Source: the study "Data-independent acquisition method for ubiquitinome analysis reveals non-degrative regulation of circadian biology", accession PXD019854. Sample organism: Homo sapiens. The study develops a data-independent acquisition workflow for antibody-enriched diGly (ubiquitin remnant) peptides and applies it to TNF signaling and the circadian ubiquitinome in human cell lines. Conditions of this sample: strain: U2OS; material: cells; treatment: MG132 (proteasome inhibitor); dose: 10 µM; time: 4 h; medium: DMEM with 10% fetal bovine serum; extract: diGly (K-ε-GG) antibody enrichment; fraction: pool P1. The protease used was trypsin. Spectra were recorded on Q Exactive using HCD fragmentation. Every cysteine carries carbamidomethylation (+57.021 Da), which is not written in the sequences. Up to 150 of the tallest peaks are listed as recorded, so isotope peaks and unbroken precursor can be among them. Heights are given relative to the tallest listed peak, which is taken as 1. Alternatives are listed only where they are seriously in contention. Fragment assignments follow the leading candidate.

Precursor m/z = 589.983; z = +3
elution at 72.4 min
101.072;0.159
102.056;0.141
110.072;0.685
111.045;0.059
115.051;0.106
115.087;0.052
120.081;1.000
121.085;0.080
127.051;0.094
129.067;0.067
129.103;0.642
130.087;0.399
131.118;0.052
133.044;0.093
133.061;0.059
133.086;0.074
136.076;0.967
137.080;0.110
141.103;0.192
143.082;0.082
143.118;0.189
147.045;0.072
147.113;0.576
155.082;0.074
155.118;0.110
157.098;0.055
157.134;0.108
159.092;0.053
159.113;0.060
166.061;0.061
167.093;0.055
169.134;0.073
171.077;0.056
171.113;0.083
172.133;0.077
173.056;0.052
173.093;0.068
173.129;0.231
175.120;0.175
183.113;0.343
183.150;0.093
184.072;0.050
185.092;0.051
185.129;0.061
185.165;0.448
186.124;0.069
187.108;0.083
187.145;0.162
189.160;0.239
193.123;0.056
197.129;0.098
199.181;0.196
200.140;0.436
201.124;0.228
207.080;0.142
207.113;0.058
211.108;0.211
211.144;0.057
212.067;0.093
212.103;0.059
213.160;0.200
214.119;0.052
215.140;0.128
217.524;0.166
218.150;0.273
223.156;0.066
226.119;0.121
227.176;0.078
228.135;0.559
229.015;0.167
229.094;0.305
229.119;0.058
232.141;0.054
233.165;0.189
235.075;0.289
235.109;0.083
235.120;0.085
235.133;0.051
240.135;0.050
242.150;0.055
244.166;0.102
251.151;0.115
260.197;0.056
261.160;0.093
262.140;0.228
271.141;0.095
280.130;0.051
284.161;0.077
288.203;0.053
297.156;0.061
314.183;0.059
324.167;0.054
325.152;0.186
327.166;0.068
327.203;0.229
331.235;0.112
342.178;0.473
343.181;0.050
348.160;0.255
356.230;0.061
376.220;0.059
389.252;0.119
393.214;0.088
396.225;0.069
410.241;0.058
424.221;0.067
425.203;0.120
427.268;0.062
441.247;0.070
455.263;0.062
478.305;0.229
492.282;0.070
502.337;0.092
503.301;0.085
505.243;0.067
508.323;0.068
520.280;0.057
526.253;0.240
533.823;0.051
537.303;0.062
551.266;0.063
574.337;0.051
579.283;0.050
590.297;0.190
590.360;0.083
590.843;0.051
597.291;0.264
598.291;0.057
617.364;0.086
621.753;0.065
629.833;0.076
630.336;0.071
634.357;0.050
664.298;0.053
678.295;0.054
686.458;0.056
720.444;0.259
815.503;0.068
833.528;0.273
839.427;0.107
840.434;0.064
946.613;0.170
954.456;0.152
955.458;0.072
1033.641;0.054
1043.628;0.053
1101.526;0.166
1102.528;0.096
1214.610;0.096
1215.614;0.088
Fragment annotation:
120.081	F immonium
121.085	F immonium 13C
129.103	y1-H2O
130.087	y1-NH3
136.076	Y immonium
137.080	Y immonium 13C
147.113	y1
200.140	a2
211.108	b2-NH3
228.135	b2
262.140	y2
314.183	a3
324.167	b3-H2O
325.152	b3-NH3
327.203	int NLV
342.178	b3
343.181	b3 13C
425.203	y3
427.268	a4
441.247	int NNLV
455.263	b4
505.243	int FDK[GG]
526.253	y4
537.303	b5-NH3
551.266	y8++
579.283	y5-H2O
597.291	y5
598.291	y5 13C
839.427	y6
840.434	y6 13C
954.456	y7
955.458	y7 13C
1101.526	y8
1102.528	y8 13C
1214.610	y9
1215.614	y9 13C
Peptide call: LNNLVLFDK[GG]ATYDK (99%)
Molecular formula: C80H126N20O25 | Share of listed intensity explained: 39% | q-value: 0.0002 | From protein: Small ribosomal subunit protein eS25 (RPS25, P62851) | Location: 44-57 | Observed mass: 1766.927 Da | Order not fixed by the main ion series: L1-N2